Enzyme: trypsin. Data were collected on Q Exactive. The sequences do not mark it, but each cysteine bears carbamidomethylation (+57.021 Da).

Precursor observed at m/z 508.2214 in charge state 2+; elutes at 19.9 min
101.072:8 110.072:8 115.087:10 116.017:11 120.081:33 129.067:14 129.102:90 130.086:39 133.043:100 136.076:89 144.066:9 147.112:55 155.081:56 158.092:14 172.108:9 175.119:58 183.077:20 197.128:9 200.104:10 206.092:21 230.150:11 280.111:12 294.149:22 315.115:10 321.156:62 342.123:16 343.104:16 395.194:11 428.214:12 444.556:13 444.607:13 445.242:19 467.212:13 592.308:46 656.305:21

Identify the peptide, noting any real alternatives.
QACFNTM[Oxidation]K
Est. probability: 99%

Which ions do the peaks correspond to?
a1 at 101.072, Imm-F at 120.081, y1-H2O at 129.102, y1-NH3 at 130.086, Imm-C(cam) at 133.043, y1 at 147.112, a2 at 172.108, b2-NH3 at 183.077, b2 at 200.104, y2-CH4SO at 230.150, y2 at 294.149, b3-H2O at 342.123, b3-NH3 at 343.104, y3 at 395.194, y4-CH4SO at 445.242, y5-CH4SO at 592.308, y5 at 656.305

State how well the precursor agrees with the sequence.
The calculated m/z comes out at 508.2204, for an error of +1.9 ppm.

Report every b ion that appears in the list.
b2.

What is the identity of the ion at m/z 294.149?
Peak m/z 294.149 -> y2: the last 2 residues (MK), charge 1+.

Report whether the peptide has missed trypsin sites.
None.